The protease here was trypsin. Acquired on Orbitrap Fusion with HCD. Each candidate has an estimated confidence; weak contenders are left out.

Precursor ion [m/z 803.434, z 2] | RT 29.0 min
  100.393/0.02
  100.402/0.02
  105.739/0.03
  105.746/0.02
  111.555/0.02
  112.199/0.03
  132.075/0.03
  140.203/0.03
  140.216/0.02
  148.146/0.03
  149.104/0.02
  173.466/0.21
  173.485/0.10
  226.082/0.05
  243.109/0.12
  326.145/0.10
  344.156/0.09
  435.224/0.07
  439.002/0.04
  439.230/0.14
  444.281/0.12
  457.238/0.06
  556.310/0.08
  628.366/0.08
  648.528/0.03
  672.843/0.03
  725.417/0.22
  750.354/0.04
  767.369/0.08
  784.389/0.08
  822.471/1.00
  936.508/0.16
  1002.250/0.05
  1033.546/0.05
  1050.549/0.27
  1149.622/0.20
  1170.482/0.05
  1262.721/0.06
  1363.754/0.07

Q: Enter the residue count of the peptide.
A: Residues: 15.

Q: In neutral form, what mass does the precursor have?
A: The calculation (m/z − 1.00728) × 2 returns 1604.853 Da.

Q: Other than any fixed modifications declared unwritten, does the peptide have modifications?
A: No.

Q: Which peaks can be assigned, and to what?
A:
| m/z | ion |
|---|---|
| 226.082 | b2-NH3 |
| 243.109 | b2 |
| 326.145 | b3-H2O |
| 344.156 | b3 |
| 439.230 | b4-H2O |
| 444.281 | y4 |
| 457.238 | b4 |
| 556.310 | b5 |
| 628.366 | y6 |
| 725.417 | y7 |
| 767.369 | b7-NH3 |
| 784.389 | b7 |
| 822.471 | y8 |
| 936.508 | y9 |
| 1050.549 | y10 |
| 1149.622 | y11 |
| 1262.721 | y12 |
| 1363.754 | y13 |

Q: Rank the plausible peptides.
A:
1. NQTLVNNPPPSPSIK [99%]

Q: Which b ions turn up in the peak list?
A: b2, b3, b4, b5 and b7.

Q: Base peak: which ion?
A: Ion: y8. m/z: 822.471. Corresponds to the last 8 residues (PPPSPSIK), charge 1+.

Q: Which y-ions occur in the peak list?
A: y4, y6, y7, y8, y9, y10, y11, y12 and y13.

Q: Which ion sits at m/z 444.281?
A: The ion observed at m/z 444.281 is y4. It represents the last 4 residues (PSIK), charge 1+.